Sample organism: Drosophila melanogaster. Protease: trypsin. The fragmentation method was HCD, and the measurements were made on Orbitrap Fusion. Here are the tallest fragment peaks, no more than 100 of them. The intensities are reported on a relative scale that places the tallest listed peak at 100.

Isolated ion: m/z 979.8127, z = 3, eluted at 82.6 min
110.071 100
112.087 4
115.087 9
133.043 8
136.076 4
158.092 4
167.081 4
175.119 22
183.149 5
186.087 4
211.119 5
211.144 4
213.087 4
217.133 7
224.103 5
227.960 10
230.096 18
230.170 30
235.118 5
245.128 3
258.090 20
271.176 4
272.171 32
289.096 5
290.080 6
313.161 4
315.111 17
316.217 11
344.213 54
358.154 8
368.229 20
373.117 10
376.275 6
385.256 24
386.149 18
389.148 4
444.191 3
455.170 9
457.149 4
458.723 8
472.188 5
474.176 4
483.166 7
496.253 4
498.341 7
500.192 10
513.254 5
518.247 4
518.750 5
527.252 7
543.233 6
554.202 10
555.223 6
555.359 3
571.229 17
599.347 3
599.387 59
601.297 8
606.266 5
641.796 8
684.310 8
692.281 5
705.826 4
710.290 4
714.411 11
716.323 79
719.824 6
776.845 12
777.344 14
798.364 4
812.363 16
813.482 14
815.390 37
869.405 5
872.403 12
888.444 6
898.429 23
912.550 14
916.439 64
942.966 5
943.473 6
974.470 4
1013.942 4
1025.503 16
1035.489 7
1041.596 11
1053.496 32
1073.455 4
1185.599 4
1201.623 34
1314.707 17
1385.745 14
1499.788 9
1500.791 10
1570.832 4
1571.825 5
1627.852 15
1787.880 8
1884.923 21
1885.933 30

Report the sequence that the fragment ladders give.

With m/z 979.8127 and charge 3+, the precursor has a neutral mass of 2936.416 Da.

y ladder from the C-terminus, baseline water + proton = 19.018:
y1 175.119: +156.101 = R
y3 385.256: +210.137 = a gap (could be L/I + P, in either order)
y4 498.341: +113.085 = L/I
y5 599.387: +101.046 = T
y6 714.411: +115.024 = D
y7 813.482: +99.071 = V
y8 912.550: +99.068 = V
y9 1041.596: +129.046 = E
y10 1201.623: +160.027 = C(+57.02)
y11 1314.707: +113.084 = L/I
y12 1385.745: +71.038 = A
y13 1499.788: +114.043 = N
y14 1570.832: +71.044 = A
y15 1627.852: +57.020 = G
y16 1787.880: +160.028 = C(+57.02)
y17 1884.923: +97.043 = P
Subtract the last y ion from the whole peptide (MH+): 1052.50 = a stretch that the mass alone does not identify

For the b series, read from the N-terminus and start from a proton (1.007):
b1 344.213: +343.206 = N with the terminal +229.16
b3 601.297: +257.084 = a gap (could be C(+57.02) + P, or E + Q, in either order)
b4 716.323: +115.026 = D
b5 815.390: +99.067 = V
b6 916.439: +101.049 = T
b7 1053.496: +137.057 = H

The steps fix (tmt)-N[gap 257.084]DVTHPC(cam)GANALC(cam)EVVDTL[gap 210.137]R, where a mass stands for residues that they leave open. Mass does not tell L from I, so L stands for either.

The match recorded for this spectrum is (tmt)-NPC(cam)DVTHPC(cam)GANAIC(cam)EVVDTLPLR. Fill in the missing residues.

- PC(cam): calculated 257.083, observed 257.084
- PL: calculated 210.137, observed 210.137
Total: 2936.415 Da calculated, 2936.416 Da from the precursor.

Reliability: high
Explained peaks: immonium H at 110.071; immonium R-NH3 at 112.087; immonium C(cam) at 133.043; y1-NH3 at 158.092; y1 at 175.119; int(LP-CO) at 183.149; int(AN) at 186.087; int(LP) at 211.144; int(PC(cam)-CO) at 230.096; intact tag at 230.170; int(HP) at 235.118; int(PC(cam)) at 258.090; y2-NH3 at 271.176; int(C(cam)GA) at 289.096; int(C(cam)E) at 290.080; int(PC(cam)G) at 315.111; a1 at 316.217; b1 at 344.213; y3-NH3 at 368.229; int(PC(cam)D) at 373.117; y3 at 385.256; int(PC(cam)GA) at 386.149; int(C(cam)EV) at 389.148; int(PC(cam)DV) at 472.188; y4 at 498.341; int(PC(cam)GAN) at 500.192; b7-H2O(2+) at 518.247; b7(2+) at 527.252; int(PC(cam)GANA) at 571.229; y5 at 599.387; b3 at 601.297; b10(2+) at 684.310; int(PC(cam)DVTH) at 710.290; y6 at 714.411; b4 at 716.323; b11(2+) at 719.824; b12(2+) at 776.845; b12(2+) iso1 at 777.344; b5-NH3 at 798.364; b13(2+) at 812.363; y7 at 813.482; b5 at 815.390; a6 at 888.444; b6-H2O at 898.429; y8 at 912.550; b6 at 916.439; y17(2+) at 942.966; y17(2+) iso1 at 943.473; a7 at 1025.503; b7-H2O at 1035.489; y9 at 1041.596; b7 at 1053.496; y10 at 1201.623; y11 at 1314.707; y12 at 1385.745; y13 at 1499.788; y13 iso1 at 1500.791; y14 at 1570.832; y14 iso1 at 1571.825; y15 at 1627.852; y16 at 1787.880; y17 at 1884.923; y17 iso1 at 1885.933